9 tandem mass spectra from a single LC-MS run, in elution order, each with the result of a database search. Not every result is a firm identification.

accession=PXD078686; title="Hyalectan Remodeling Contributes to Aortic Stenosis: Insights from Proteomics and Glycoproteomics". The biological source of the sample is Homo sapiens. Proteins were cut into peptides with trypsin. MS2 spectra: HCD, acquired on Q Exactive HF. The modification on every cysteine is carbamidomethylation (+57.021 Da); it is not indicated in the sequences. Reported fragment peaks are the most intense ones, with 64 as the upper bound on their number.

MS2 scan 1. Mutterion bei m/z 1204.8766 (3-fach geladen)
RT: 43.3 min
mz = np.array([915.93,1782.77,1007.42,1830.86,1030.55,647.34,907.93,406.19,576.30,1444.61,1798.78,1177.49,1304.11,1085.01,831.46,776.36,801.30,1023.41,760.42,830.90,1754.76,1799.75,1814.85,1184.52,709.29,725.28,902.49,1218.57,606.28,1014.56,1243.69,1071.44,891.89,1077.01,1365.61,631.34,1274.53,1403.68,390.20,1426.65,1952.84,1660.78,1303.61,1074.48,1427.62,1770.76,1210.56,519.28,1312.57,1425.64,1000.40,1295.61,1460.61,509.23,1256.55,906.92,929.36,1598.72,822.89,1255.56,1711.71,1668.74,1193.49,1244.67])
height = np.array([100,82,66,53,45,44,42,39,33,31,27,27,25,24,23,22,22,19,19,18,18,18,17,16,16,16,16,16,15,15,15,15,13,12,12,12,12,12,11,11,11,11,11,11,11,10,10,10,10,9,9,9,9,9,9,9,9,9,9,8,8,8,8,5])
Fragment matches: no ion series assigned
Match: unknown
Neutral mass: 3611.608 Da

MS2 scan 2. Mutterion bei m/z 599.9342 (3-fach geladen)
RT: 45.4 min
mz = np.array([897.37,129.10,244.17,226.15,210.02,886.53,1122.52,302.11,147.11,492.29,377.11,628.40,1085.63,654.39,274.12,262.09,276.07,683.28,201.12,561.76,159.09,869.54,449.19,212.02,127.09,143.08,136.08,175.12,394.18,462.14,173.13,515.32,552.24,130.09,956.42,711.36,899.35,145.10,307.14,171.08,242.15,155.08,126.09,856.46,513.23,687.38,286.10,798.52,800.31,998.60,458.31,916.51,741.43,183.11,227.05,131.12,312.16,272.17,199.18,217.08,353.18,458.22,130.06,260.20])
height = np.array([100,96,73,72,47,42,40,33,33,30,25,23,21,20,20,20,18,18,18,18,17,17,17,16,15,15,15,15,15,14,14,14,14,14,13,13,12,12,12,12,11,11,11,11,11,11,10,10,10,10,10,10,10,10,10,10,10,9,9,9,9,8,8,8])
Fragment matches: 129.10 -> y1-H2O, 130.09 -> y1-NH3, 147.11 -> y1, 159.09 -> Imm-W, 262.09 -> b2, 307.14 -> y2, 377.11 -> b3, 394.18 -> y3, 552.24 -> y5, 683.28 -> y6
Match: TCDWLPKPN[Deamidated]MSASCK with an M+2 precursor
Match confidence: leaning
Runners-up: TCDWLPKPNMSASCK with an M+3 precursor (doubtful)
Neutral mass: 1796.781 Da (M+2 peak)

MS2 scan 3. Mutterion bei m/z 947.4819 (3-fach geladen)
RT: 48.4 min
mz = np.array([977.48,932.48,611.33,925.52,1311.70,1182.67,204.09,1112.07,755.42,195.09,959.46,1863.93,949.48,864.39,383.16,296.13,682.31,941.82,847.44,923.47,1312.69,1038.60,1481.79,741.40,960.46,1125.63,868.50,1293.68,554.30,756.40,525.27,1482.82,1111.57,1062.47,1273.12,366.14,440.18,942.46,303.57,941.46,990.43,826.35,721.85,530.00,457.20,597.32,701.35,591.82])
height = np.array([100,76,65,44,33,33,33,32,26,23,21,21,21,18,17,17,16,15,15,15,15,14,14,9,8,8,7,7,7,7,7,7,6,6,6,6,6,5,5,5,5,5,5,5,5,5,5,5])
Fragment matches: no ion series assigned
Match: none found
Neutral mass: 2839.424 Da

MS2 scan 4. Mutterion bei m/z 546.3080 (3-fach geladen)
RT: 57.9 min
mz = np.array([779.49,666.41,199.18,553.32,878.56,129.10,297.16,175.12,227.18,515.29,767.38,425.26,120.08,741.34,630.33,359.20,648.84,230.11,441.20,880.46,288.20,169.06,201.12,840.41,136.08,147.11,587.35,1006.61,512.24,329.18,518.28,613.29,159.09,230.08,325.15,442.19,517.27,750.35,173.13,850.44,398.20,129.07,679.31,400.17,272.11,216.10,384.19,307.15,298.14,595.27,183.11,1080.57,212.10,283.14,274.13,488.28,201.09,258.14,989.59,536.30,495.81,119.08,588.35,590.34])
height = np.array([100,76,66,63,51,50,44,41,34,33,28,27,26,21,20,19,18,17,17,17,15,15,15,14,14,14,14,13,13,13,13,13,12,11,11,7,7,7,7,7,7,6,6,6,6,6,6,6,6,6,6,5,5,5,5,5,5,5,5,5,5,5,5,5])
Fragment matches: 169.06 -> b2-NH3, 175.12 -> y1, 288.20 -> y2, 325.15 -> b4-NH3, 329.18 -> internal-TQV, 425.26 -> y3, 553.32 -> y4, 666.41 -> y5, 779.49 -> y6, 878.56 -> y7, 989.59 -> y8-NH3, 1006.61 -> y8
Match: QGGVN[Deamidated]ATQVLIQHLR with an M+2 precursor
Match confidence: tentative
Runners-up: QGGVNATQVLIQHLR with an M+3 precursor (doubtful); Q[Deamidated]GGVNATQVLIQHLR with an M+2 precursor (doubtful)
Neutral mass: 1635.902 Da (M+2 peak)

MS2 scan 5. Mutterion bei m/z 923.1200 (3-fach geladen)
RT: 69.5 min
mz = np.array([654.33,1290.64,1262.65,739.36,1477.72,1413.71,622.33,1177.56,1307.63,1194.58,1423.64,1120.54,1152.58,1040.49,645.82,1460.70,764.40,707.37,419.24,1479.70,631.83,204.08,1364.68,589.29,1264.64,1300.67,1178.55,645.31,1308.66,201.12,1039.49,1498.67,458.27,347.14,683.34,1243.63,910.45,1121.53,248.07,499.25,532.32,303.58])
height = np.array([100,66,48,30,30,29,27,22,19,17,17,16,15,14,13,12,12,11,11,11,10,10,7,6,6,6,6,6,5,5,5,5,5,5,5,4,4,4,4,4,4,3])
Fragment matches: 419.24 -> y3, 532.32 -> y4, 589.29 -> b13(2+), 622.33 -> y11-CH4SO(2+), 645.31 -> y11-H2O(2+), 645.82 -> b14(2+), 654.33 -> y11(2+), 707.37 -> y13-CH4SO(2+), 739.36 -> y13(2+), 764.40 -> b8, 1120.54 -> b12, 1177.56 -> b13, 1194.58 -> y10, 1262.65 -> a14, 1290.64 -> b14, 1300.67 -> y12-CH4SO, 1307.63 -> y11, 1364.68 -> y12, 1413.71 -> y13-CH4SO, 1460.70 -> b16, 1477.72 -> y13
Match: GPP[Oxidation]GRP[Oxidation]GLP[Oxidation]GADGLP[Oxidation]GP[Oxidation]P[Oxidation]GTMLM[Oxidation]LPFR
Match confidence: doubtful
Runners-up: GPP[Oxidation]GRP[Oxidation]GLP[Oxidation]GADGLP[Oxidation]GP[Oxidation]P[Oxidation]GTM[Oxidation]LMLPFR (doubtful); GPP[Oxidation]GRP[Oxidation]GLP[Oxidation]GADGLP[Oxidation]GPP[Oxidation]GTM[Oxidation]LM[Oxidation]LPFR (doubtful)
Neutral mass: 2766.338 Da

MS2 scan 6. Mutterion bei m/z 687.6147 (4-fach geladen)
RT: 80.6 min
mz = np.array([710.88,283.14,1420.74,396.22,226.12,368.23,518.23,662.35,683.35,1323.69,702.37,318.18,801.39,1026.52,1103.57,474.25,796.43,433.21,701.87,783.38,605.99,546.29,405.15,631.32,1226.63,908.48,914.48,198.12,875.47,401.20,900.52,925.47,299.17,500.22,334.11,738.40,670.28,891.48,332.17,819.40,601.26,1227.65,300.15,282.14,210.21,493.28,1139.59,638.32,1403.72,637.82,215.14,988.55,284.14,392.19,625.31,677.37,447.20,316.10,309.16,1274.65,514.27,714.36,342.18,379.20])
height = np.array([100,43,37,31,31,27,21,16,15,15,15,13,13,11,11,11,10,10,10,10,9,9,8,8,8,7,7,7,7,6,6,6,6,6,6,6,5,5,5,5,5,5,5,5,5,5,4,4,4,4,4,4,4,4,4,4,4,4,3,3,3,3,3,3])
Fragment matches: 198.12 -> internal-PQ-CO, 215.14 -> internal-IT, 226.12 -> internal-PQ, 282.14 -> b3-H2O, 283.14 -> internal-PQG, 299.17 -> internal-QGL, 300.15 -> b3, 318.18 -> y3, 342.18 -> y6(2+), 396.22 -> internal-IPQG, 401.20 -> b4, 433.21 -> y4, 474.25 -> y13(3+), 493.28 -> internal-ELHL, 546.29 -> y5, 605.99 -> y17(3+), 662.35 -> y12(2+), 683.35 -> y6, 701.87 -> y13-H2O(2+), 702.37 -> y13-NH3(2+), 710.88 -> y13(2+), 796.43 -> y7, 908.48 -> y17(2+), 925.47 -> y8, 1026.52 -> y9, 1226.63 -> y11, 1323.69 -> y12, 1403.72 -> y13-NH3, 1420.74 -> y13
Match: IADTN[Deamidated]ITSIPQGLPPSLTELHLDGNK with an M+2 precursor
Match confidence: leaning
Runners-up: IADTNITSIPQGLPPSLTELHLDGNK with an M+3 precursor (doubtful)
Neutral mass: 2746.430 Da (M+2 peak)

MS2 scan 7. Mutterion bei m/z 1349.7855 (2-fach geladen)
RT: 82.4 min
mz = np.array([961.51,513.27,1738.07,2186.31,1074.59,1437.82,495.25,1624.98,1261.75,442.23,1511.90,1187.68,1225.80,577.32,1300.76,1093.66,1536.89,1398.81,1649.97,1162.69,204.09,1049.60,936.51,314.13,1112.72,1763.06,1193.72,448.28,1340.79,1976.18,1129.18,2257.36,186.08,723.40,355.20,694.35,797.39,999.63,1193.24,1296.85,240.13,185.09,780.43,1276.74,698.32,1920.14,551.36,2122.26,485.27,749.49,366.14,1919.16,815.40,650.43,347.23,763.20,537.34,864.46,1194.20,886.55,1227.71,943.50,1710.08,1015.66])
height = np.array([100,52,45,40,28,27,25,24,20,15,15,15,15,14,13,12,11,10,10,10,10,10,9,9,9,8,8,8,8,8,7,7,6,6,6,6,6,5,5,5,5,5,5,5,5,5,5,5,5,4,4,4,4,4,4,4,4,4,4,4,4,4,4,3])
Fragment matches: 185.09 -> b2, 314.13 -> b3, 347.23 -> y3, 355.20 -> internal-PEK, 442.23 -> b4, 448.28 -> y4, 485.27 -> a5, 495.25 -> b5-H2O, 513.27 -> b5, 537.34 -> internal-PLGGVI, 577.32 -> y5, 723.40 -> b7, 780.43 -> b8, 936.51 -> b10, 1049.60 -> b11, 1162.69 -> b12, 1261.75 -> b13, 1398.81 -> b14, 1511.90 -> b15, 1624.98 -> b16, 1738.07 -> b17
Match: SPEKAPLGGVILVHLIIPGLN[Deamidated]ETTVK with an M+2 precursor
Match confidence: leaning
Runners-up: SPEKAPLGGVILVHLIIPGLNETTVK with an M+3 precursor (doubtful)
Neutral mass: 2697.556 Da (M+2 peak)

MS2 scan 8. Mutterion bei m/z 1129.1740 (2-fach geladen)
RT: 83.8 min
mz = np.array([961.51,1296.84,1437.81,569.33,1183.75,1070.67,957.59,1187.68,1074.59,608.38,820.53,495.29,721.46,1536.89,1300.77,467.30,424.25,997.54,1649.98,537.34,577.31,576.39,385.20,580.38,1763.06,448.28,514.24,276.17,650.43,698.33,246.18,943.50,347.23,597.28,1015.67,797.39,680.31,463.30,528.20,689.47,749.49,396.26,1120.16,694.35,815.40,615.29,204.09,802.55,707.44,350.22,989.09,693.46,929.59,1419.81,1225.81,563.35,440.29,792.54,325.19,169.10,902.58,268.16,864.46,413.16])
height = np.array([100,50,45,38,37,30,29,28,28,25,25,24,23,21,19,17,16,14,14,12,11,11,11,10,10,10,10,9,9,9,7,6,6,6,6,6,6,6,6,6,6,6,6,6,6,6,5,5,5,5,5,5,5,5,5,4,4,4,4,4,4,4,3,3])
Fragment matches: 169.10 -> b2, 246.18 -> y2, 268.16 -> internal-PLG, 325.19 -> internal-PLGG, 347.23 -> y3, 350.22 -> internal-LVH, 424.25 -> internal-PLGGV, 448.28 -> y4, 463.30 -> internal-ILVH, 467.30 -> a6, 495.29 -> b6, 537.34 -> internal-PLGGVI, 577.31 -> y5, 580.38 -> a7, 608.38 -> b7, 693.46 -> a8, 721.46 -> b8, 792.54 -> a9, 820.53 -> b9, 929.59 -> a10, 957.59 -> b10, 1070.67 -> b11, 1183.75 -> b12, 1296.84 -> b13
Match: APLGGVILVHLIIPGLN[Deamidated]ETTVK with an M+2 precursor
Match confidence: leaning
Runners-up: APLGGVILVHLIIPGLNETTVK with an M+3 precursor (doubtful)
Neutral mass: 2256.333 Da (M+2 peak)

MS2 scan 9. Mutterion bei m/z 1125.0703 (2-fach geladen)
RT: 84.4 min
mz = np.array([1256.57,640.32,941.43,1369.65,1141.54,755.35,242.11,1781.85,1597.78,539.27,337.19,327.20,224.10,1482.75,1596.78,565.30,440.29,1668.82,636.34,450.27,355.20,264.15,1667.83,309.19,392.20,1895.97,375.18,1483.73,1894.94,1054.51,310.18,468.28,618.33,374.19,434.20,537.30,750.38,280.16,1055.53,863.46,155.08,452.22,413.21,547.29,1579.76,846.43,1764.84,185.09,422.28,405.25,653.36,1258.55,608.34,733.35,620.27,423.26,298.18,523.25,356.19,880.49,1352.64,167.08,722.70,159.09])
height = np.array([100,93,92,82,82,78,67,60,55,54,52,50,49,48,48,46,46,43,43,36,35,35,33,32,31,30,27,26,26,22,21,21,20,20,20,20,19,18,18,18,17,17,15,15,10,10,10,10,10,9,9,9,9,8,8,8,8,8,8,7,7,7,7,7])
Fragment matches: 155.08 -> b2, 159.09 -> Imm-W, 224.10 -> b3-H2O, 242.11 -> b3, 280.16 -> internal-PSL-H2O, 298.18 -> internal-PSL, 327.20 -> a4, 337.19 -> b4-H2O, 355.20 -> b4, 413.21 -> internal-LNAN, 440.29 -> a5, 450.27 -> b5-H2O, 468.28 -> b5, 565.30 -> b6-NH3, 636.34 -> b7-NH3, 653.36 -> b7, 750.38 -> b8-NH3, 863.46 -> b9-NH3, 880.49 -> b9
Match: GPSLLNANLLDSLWDTFQN[Deamidated]K with an M+2 precursor
Match confidence: leaning
Runners-up: GPSLLNANLLDSLWDTFQ[Deamidated]NK with an M+2 precursor (doubtful)
Neutral mass: 2248.126 Da (M+2 peak)